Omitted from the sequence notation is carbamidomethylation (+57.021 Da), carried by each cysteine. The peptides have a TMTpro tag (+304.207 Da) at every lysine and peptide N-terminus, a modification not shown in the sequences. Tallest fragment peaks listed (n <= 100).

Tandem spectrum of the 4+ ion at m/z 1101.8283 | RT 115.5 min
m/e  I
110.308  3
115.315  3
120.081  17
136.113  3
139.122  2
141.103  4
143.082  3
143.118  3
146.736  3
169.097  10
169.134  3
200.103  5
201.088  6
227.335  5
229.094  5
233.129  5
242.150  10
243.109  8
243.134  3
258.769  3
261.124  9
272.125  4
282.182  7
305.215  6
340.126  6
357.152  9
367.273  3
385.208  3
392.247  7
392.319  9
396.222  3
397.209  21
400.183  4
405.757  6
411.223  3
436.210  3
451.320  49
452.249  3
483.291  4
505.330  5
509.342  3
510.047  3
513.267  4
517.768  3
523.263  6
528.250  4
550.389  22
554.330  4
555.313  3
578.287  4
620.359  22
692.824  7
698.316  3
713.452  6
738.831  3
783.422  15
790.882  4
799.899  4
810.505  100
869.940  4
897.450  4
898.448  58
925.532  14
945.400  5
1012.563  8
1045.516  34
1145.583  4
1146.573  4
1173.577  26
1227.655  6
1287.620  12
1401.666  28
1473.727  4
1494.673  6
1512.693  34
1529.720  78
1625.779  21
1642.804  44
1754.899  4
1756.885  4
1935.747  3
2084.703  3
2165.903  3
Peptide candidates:
#1 SLDYDFQNNQLLVGIIQAAELPALDMGGTSDPYVK, probability 99%
Chemical formula: C185[13C]14H313N43[15N]4O62S | Monoisotopic mass: 4403.2856 Da | Mass error: -0.3 ppm | Matched intensity: 84% | Backbone bonds with an ion: 20 of 34 | Precursor neutral mass: 4403.284 Da | Peptide ends: one end was not made by the enzyme | Order not shown by the fragments: L12-L21, P22-L24, D25-M26, G27-T29
Peak identities: 451.320 = y1 +K; 550.389 = y2 +V; 713.452 = y3 +Y; 810.505 = y4 +P; 405.757 = y4 2+; 925.532 = y5 +D; 1012.563 = y6 +S; 1227.655 = y9 +GGT; 1473.727 = y11 +DM; 1754.899 = y14 +PAL; 392.247 = b1 +S; 505.330 = b2 +L; 620.359 = b3 +D; 783.422 = b4 +Y; 898.448 = b5 +D; 1045.516 = b6 +F; 1173.577 = b7 +Q; 1287.620 = b8 +N; 1401.666 = b9 +N; 1529.720 = b10 +Q; 1642.804 = b11 +L; 1512.693 = b10-NH3; 1625.779 = b11-NH3; 1145.583 = a7; 141.103 = int(PA-CO); 143.082 = int(AA); 169.097 = int(PA); 200.103 = int(QA); 201.088 = int(AE); 229.094 = int(NN); 233.129 = int(PY-CO); 242.150 = int(QL); 243.109 = int(QN); 243.134 = int(EL); 261.124 = int(PY); 272.125 = int(AAE); 282.182 = int(LPA); 357.152 = int(QNN); 385.208 = int(AAEL); 397.209 = int(PALD); 400.183 = int(QAAE); 411.223 = int(AELP); 528.250 = int(PALDM); 120.081 = Imm-F; 305.215 = tag ion

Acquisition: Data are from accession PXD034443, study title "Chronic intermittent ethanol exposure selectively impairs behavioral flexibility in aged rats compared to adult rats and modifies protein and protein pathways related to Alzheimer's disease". This one is from Rattus norvegicus. The sample: material: hippocampus; time: aged (70 weeks old at start); tmt mix: ethanol gavage and water gavage rats; fraction: 7. The digestion used trypsin. Measured on Q Exactive HF.